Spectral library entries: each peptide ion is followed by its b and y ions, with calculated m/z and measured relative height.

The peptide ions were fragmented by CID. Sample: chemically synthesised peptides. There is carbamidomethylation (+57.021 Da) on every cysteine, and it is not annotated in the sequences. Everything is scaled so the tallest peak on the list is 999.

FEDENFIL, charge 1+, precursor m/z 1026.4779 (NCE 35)
392.145 86 b3
506.297 100 y4
521.188 57 b4
635.340 114 y5
750.367 29 y6
782.299 471 b6
879.409 71 y7
895.383 999 b7

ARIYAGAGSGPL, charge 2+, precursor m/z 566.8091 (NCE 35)
228.146 10 b2
229.155 110 y2
286.176 60 y3
341.230 10 b3
373.208 20 y4
430.230 110 y5
501.267 60 y6
504.293 70 b4
558.288 999 y7
575.330 80 b5
629.325 70 y8
632.352 30 b6
703.389 180 b7
760.410 50 b8
792.389 30 y9
847.442 120 b9
904.464 180 b10
905.473 100 y10

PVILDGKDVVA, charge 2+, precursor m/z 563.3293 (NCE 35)
189.123 60 y2
197.128 180 b2
310.213 230 b3
403.219 10 y4
419.737 30 b8²⁺
423.297 180 b4
465.269 10 y9²⁺
469.271 270 b9²⁺
514.803 20 y10²⁺
518.805 999 b10²⁺
531.314 20 y5
538.324 200 b5
588.335 130 y6
595.345 40 b6
703.362 220 y7
723.440 30 b7
816.446 250 y8
838.467 40 b8
929.530 330 y9
937.535 400 b9
1028.599 10 y10
1036.604 40 b10

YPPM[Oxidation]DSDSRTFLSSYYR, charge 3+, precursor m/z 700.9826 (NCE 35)
261.123 40 b2
583.743 10 b10²⁺
588.278 10 y4
596.809 20 y9²⁺
620.238 30 b5
640.325 539 y10²⁺
657.277 40 b11²⁺
675.310 30 y5
741.355 60 y12²⁺
788.394 20 y6
798.868 30 y13²⁺
822.297 130 b7
872.386 40 y14²⁺
920.912 999 y15²⁺
969.439 20 y16²⁺

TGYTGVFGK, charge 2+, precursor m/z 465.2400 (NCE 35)
159.076 150 b2
204.134 90 y2
304.674 20 y6²⁺
322.140 280 b3
351.203 210 y3
386.205 280 y7²⁺
423.187 160 b4
450.271 50 y4
480.209 10 b5
507.293 480 y5
579.277 90 b6
608.340 999 y6
726.346 60 b7
771.404 629 y7
783.367 10 b8
828.425 130 y8

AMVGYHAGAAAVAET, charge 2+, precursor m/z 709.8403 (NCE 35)
249.108 30 y2
302.153 150 b3
320.145 70 y3
419.214 50 y4
449.225 20 y10²⁺
465.219 10 b10²⁺
490.251 40 y5
500.737 90 b11²⁺
522.238 30 b5
550.271 280 b12²⁺
559.267 20 y12²⁺
561.288 20 y6
585.790 210 b13²⁺
608.801 80 y13²⁺
632.325 40 y7
650.311 999 b14²⁺
659.297 60 b6
674.322 20 y14²⁺
689.346 20 y8
730.334 30 b7
760.384 20 y9
787.356 30 b8
858.393 90 b9
897.442 40 y10
929.430 140 b10
1000.467 300 b11
1060.506 10 y11
1099.535 659 b12
1117.527 70 y12
1170.572 280 b13
1216.596 10 y13

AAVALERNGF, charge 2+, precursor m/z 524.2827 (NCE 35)
166.086 80 y1
223.108 110 y2
242.150 320 b3
313.187 350 b4
337.151 130 y3
368.193 30 y6²⁺
403.711 30 y7²⁺
413.233 40 b8²⁺
426.271 500 b5
441.743 290 b9²⁺
453.246 619 y8²⁺
488.764 10 y9²⁺
493.252 410 y4
555.314 210 b6
622.294 999 y5
711.415 330 b7
735.378 739 y6
806.416 699 y7
825.458 220 b8
882.479 250 b9
905.484 100 y8

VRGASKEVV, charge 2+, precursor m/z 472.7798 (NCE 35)
217.155 80 y2
256.177 30 b2
300.185 50 b6²⁺
346.197 30 y3
364.706 150 b7²⁺
384.235 40 b4
414.240 999 b8²⁺
423.246 170 y8²⁺
599.362 200 b6
689.383 20 y7
728.405 180 b7
827.473 10 b8

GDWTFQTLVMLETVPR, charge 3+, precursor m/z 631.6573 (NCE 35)
272.172 518 y2
301.169 19 y5²⁺
357.711 111 y6²⁺
359.135 74 b3
371.240 555 y3
423.231 277 y7²⁺
460.183 185 b4
472.288 999 y4
529.307 148 y9²⁺
579.831 277 y10²⁺
601.330 962 y5
607.251 241 b5
643.860 92 y11²⁺
714.414 370 y6
717.395 370 y12²⁺
735.310 259 b6
767.919 167 y13²⁺
836.357 148 b7
845.455 277 y7
860.958 204 y14²⁺
918.472 37 y15²⁺
944.523 92 y8
949.441 167 b8
1048.510 259 b9
1179.550 167 b10
1292.634 37 b11

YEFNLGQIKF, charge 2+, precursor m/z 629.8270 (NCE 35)
293.113 60 b2
294.181 60 y2
407.265 30 y3
440.182 20 b3
483.774 80 y8²⁺
547.287 50 b9²⁺
548.295 30 y9²⁺
554.225 20 b4
592.345 100 y5
667.309 70 b5
705.429 30 y6
819.472 50 y7
852.389 769 b7
965.473 999 b8
966.541 280 y8
1093.568 20 b9
1095.583 70 y9

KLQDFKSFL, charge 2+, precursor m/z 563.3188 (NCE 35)
242.186 194 b2
243.140 69 b4²⁺
247.652 14 y4²⁺
279.170 264 y2
316.674 69 b5²⁺
366.202 69 y3
370.245 153 b3
380.721 28 b6²⁺
424.237 69 b7²⁺
442.729 28 y7²⁺
485.272 902 b4
494.297 166 y4
497.771 943 b8²⁺
499.271 278 y8²⁺
632.340 500 b5
641.366 999 y5
756.393 278 y6
760.435 736 b6
847.467 194 b7
884.451 555 y7
994.536 28 b8
997.535 902 y8

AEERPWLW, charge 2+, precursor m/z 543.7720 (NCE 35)
201.087 40 b2
205.097 330 y1
318.181 100 y2
441.727 180 b7²⁺
486.231 200 b4
508.253 10 y7²⁺
601.313 150 y4
757.414 40 y5
769.363 140 b6
882.447 999 b7
886.457 130 y6

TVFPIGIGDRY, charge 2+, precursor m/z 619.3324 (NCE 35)
201.123 40 b2
338.182 20 y2
348.192 40 b3
445.245 210 b4
453.209 20 y3
510.231 210 y4
519.274 999 y9²⁺
528.795 160 b10²⁺
558.329 50 b5
680.336 150 y6
728.434 100 b7
793.420 30 y7
890.473 629 y8
1037.542 170 y9
1056.584 30 b10

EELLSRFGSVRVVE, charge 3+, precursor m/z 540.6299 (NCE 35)
259.092 20 b2
344.703 10 y6²⁺
372.177 10 b3
373.214 20 y7²⁺
438.235 10 b7²⁺
446.748 30 y8²⁺
466.745 160 b8²⁺
485.261 30 b4
502.298 60 y4
510.261 30 b9²⁺
524.799 100 y9²⁺
559.796 110 b10²⁺
568.315 999 y10²⁺
601.367 30 y5
624.857 230 y11²⁺
681.399 130 y12²⁺
688.399 50 y6
728.394 400 b6
736.915 40 b13²⁺
745.420 50 y7
892.489 20 y8